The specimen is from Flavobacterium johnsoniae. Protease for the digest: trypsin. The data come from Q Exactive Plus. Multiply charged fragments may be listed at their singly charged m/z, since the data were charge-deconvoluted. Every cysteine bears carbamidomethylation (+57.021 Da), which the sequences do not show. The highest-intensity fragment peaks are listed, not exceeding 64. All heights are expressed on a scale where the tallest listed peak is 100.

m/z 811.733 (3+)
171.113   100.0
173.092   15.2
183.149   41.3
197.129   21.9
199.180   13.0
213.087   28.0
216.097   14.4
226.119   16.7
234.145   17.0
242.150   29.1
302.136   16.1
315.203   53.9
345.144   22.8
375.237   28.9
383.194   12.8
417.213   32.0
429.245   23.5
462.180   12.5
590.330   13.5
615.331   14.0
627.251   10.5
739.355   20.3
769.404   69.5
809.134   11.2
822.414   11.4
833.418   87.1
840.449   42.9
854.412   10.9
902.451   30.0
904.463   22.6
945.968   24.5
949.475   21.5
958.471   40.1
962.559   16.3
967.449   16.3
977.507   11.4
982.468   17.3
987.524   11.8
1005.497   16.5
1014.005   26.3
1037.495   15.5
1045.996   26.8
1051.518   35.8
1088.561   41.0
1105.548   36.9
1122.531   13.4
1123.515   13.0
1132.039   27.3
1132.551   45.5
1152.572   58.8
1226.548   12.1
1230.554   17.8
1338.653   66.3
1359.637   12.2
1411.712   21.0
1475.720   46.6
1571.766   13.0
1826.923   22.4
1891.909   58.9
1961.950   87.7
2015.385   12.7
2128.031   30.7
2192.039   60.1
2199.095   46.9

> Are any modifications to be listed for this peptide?
Yes: oxidation on M18.

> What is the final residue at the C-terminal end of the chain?
Arginine (R).

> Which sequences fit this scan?
VAATEASASGIHWTFAPM(ox)VDISR
Assignment confidence: 99%

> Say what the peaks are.
171.113 b(2)+, 173.092 internal AT, 216.097 internal ASG, 242.150 b(3)+, 302.136 internal ATE, 375.237 y(3)+, 417.213 y(7)++, 833.418 y(7)+, 902.451 y(16)++, 904.463 y(8)+, 945.968 y(17)++, 958.471 b(11)+, 987.524 y(9)-CH4SO+, 1014.005 y(19)-CH4SO++, 1037.495 y(19)-NH3++, 1045.996 y(19)++, 1051.518 y(9)+, 1123.515 y(21)-NH3++, 1132.039 y(21)++, 1132.551 y(21)++ iso1, 1152.572 y(10)+, 1338.653 y(11)+, 1411.712 y(12)-CH4SO+, 1475.720 y(12)+, 1571.766 y(13)-NH3+, 1826.923 y(17)-CH4SO+, 1961.950 y(18)+, 2192.039 y(20)+, 2199.095 y(21)-CH4SO+

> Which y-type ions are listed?
y3, y7, y8, y9, y10, y11, y12, y16, y17, y18, y19, y20 and y21.